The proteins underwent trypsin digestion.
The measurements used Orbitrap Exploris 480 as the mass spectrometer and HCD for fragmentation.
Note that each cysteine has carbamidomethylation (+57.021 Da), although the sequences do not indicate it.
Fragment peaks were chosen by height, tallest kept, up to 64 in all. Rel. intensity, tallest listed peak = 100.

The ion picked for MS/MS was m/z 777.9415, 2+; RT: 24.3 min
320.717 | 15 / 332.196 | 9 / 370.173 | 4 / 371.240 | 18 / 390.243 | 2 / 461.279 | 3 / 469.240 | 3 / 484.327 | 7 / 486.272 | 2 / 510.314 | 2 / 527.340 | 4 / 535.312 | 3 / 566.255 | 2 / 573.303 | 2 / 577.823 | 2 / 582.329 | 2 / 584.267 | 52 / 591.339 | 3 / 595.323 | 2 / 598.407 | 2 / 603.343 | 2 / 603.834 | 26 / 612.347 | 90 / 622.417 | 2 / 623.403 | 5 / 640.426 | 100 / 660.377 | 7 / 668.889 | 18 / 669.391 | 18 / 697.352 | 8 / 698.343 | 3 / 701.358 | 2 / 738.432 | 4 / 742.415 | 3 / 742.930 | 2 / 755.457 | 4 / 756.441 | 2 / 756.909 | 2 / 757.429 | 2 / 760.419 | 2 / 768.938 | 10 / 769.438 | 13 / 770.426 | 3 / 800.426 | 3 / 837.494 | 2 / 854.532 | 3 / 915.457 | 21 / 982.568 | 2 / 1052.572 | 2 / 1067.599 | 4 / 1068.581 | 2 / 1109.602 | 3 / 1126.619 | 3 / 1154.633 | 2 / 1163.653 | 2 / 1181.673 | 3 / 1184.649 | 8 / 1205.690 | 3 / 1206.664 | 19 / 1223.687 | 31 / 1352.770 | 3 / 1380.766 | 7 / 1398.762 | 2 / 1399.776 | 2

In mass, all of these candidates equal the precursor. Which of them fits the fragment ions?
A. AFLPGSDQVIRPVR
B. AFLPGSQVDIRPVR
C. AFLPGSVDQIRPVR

It's B: AFLPGSQVDIRPVR. b and y ions matched in the spectrum: 16 for A, 20 for B and 16 for C.

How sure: high
Interpreted peaks:
b3+ 332.20
internal PGSQ 370.17
y3+ 371.24
internal PGSQV 469.24
b5+ 486.27
y4-NH3+ 510.31
y4+ 527.34
y9++ 535.31
b6+ 573.30
internal PGSQVD 584.27
y11-H2O++ 603.34
y11-NH3++ 603.83
y11++ 612.35
y5-NH3+ 623.40
y5+ 640.43
y12-NH3++ 660.38
y12++ 668.89
y12++ 13C 669.39
b7+ 701.36
y6-NH3+ 738.43
y13++ 742.42
y6+ 755.46
prec-H2O++ 768.94
prec-NH3++ 769.44
b8+ 800.43
y7-NH3+ 837.49
y7+ 854.53
b9+ 915.46
y8+ 982.57
y9-NH3+ 1052.57
y10-NH3+ 1109.60
y10+ 1126.62
b11+ 1184.65
y11-H2O+ 1205.69
y11-NH3+ 1206.66
y11+ 1223.69
a13+ 1352.77
b13+ 1380.77